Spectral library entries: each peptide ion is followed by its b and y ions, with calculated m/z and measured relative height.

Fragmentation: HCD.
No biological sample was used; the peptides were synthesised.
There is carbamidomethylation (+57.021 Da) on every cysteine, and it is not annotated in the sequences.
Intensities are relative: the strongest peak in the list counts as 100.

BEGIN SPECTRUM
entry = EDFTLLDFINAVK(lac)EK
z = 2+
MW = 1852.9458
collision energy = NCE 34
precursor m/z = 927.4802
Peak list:
	147.113  37 (y1)
	245.077  51 (b2)
	476.271  100 (y3)
	575.340  43 (y4)
	760.420  51 (y6)
	873.504  36 (y7)
	1020.572  29 (y8)
	1135.599  63 (y9)
	1248.683  76 (y10)
	1361.767  31 (y11)
END SPECTRUM

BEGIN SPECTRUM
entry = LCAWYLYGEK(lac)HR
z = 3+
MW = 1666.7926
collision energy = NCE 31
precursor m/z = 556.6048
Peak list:
	175.119  80 (y1)
	349.683  13 (y5^2)
	431.214  41 (y6^2)
	487.756  13 (y7^2)
	531.238  1 (b4)
	569.288  16 (y8^2)
	641.337  10 (y4)
	662.328  20 (y9^2)
	678.818  5 (b10^2)
	697.846  3 (y10^2)
	698.358  99 (y5)
	777.862  2 (y11^2)
	807.386  4 (b6)
	861.421  100 (y6)
	974.505  43 (y7)
	1137.569  37 (y8)
	1323.648  10 (y9)
END SPECTRUM

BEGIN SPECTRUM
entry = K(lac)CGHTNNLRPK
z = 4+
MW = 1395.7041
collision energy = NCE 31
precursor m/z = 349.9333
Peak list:
	122.586  4 (y2^2)
	134.094  1 (y3^3)
	147.113  51 (y1)
	244.166  64 (y2)
	257.179  18 (y4^2)
	314.200  19 (y5^2)
	327.186  54 (y8^3)
	333.156  4 (b8^3)
	346.193  100 (y9^3)
	361.154  1 (b2)
	371.222  34 (y6^2)
	400.267  67 (y3)
	418.175  39 (b3)
	421.746  63 (y7^2)
	490.275  15 (y8^2)
	513.351  49 (y4)
	518.786  12 (y9^2)
	555.234  2 (b4)
	598.801  9 (y10^2)
	625.807  1 (b10^2)
	627.394  38 (y5)
	656.282  4 (b5)
	741.437  11 (y6)
	842.484  7 (y7)
END SPECTRUM

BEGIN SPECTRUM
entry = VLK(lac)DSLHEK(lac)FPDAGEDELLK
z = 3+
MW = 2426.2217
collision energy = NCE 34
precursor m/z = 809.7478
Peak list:
	147.113  35 (y1)
	187.144  7 (y3^2)
	213.160  28 (b2)
	260.197  30 (y2)
	373.281  10 (y3)
	413.276  14 (b3)
	502.324  18 (y4)
	528.303  4 (b4)
	543.769  27 (y10^2)
	597.822  7 (b9^2)
	617.350  11 (y5)
	746.393  5 (y6)
	803.415  28 (y7)
	850.412  5 (y14^2)
	865.478  9 (b7)
	874.452  42 (y8)
	989.479  28 (y9)
	994.520  19 (b8)
	1007.984  9 (y17^2)
	1086.531  100 (y10)
	1108.042  19 (y18^2)
	1164.584  5 (y19^2)
	1194.636  29 (b9)
	1233.600  27 (y11)
	1341.705  17 (b10)
	1433.716  9 (y12)
	1562.758  6 (y13)
END SPECTRUM

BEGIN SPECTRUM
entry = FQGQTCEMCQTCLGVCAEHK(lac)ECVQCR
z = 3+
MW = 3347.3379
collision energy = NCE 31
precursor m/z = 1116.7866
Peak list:
	175.119  24 (y1)
	276.134  100 (b2)
	333.156  17 (b3)
	461.214  11 (b4)
	562.262  28 (b5)
	1103.977  39 (y17^2)
	1183.992  8 (y18^2)
	1394.042  2 (b22^2)
	1508.602  3 (y23^2)
	1701.649  2 (b14)
END SPECTRUM